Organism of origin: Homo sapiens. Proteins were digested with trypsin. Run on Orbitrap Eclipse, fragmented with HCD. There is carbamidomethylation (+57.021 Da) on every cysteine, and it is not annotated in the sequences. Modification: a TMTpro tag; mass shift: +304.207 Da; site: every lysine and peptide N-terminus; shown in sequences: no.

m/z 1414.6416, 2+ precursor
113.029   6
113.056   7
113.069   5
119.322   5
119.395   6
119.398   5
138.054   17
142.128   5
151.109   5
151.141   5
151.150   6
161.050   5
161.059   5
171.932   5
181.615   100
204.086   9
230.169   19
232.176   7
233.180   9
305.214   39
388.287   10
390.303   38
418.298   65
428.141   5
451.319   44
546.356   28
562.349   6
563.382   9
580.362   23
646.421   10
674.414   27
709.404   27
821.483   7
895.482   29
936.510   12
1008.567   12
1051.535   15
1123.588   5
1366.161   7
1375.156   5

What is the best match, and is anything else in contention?
IQQFDDGGS(+79.97)DEEDIWEEK
Conf.: 99%

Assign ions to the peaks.
y1 at 451.319 | y2 at 580.362 | y3 at 709.404 | y4 at 895.482 | y5 at 1008.567 | y6 at 1123.588 | b1 at 418.298 | b2 at 546.356 | b3 at 674.414 | b4 at 821.483 | b5 at 936.510 | b6 at 1051.535 | y2-H2O at 562.349 | a1 at 390.303 | a3 at 646.421 | tag ion at 305.214

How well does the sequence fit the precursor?
Against the calculated m/z of 1414.6434, the error is -1.3 ppm.

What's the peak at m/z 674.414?
That peak, m/z 674.414, is b3: the first 3 residues (IQQ), charge 1+.

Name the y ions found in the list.
y1, y2, y3, y4, y5 and y6.